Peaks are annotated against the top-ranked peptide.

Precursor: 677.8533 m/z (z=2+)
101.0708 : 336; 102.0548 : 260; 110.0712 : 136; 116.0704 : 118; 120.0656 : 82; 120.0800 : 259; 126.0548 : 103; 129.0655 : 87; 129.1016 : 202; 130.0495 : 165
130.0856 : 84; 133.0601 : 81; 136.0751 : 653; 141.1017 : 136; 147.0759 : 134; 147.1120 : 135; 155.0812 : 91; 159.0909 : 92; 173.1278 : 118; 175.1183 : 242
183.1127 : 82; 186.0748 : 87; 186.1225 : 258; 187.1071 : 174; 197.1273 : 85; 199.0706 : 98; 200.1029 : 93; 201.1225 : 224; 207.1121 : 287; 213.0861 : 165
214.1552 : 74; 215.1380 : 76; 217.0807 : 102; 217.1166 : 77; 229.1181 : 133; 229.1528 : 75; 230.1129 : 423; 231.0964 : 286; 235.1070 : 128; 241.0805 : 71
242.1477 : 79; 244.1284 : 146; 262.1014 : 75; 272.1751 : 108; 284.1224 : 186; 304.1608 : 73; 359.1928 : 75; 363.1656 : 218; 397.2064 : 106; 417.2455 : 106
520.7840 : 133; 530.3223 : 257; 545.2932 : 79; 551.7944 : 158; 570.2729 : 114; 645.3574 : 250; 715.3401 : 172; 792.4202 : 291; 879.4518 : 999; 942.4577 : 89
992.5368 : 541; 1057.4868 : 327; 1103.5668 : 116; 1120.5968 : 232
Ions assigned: {"y1": 175.1183, "y2": 304.1608, "y3": 417.2455, "y4": 530.3223, "y5": 645.3574, "y6": 792.4202, "y7": 879.4518, "y8": 992.5368, "y9": 1120.5968, "b2": 235.1070, "b3": 363.1656, "y9-NH3": 1103.5668, "y9-H2O^2+": 551.7944, "a2": 207.1121, "LS-CO internal": 173.1278, "LS-H2O internal": 183.1127, "AQ internal": 200.1029, "LS internal": 201.1225, "QL-CO internal": 214.1552, "DI internal": 229.1181, "QL internal": 242.1477, "imm. Q": 101.0708, "imm. E": 102.0548, "imm. F": 120.0800, "imm. Y": 136.0751}
Likeliest peptide: YAQLSFDIIER 0.99
Mods: none | Molecular formula: C62H95N15O19 | Intensity explained: 54% | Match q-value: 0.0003 | Precursor neutral mass: 1353.692 Da | Residues whose order the peaks leave open: Y1-A2

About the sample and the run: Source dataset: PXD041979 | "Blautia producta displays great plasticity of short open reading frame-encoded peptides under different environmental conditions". Sample species: Blautia producta ATCC 27340 = DSM 2950. Recorded for this sample: strain: DSM 2950; genome: CP039126; material: cells; time: exponential phase; medium: YCFA; extract: low-molecular-weight fraction, basic depletion (ACN/TEAB). The protease used was trypsin. Peptide fragmentation: HCD.